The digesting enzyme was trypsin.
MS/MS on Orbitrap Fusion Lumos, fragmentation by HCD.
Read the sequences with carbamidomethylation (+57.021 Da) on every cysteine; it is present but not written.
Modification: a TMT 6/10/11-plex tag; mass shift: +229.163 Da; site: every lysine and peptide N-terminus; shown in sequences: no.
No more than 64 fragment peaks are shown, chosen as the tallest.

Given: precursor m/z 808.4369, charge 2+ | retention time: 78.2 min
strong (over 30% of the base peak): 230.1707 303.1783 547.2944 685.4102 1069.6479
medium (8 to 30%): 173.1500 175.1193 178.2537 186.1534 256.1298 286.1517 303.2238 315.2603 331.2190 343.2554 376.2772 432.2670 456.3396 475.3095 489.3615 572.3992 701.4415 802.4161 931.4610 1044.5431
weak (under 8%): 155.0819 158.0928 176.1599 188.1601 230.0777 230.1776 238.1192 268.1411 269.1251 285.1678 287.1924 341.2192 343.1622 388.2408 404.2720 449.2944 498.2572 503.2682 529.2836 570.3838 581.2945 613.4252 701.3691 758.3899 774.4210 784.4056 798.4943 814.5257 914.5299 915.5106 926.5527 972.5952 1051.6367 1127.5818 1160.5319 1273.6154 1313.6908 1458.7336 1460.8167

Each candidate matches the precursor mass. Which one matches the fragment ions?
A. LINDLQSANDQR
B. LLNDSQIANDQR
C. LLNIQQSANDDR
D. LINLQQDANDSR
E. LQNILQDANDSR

Answer: A

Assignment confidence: confident
Fragment annotation: {"y1-NH3+": 158.0928, "y1+": 175.1193, "cleaved tag": 230.1707, "y2-H2O+": 285.1678, "y2-NH3+": 286.1517, "y2+": 303.1783, "a1+": 315.2603, "internal-IND": 343.1622, "b1+": 343.2554, "b2+": 456.3396, "b3+": 570.3838, "b4+": 685.4102, "b5+": 798.4943, "b6+": 926.5527, "y8+": 931.4610, "y10+": 1160.5319, "y11+": 1273.6154, "b10+": 1313.6908}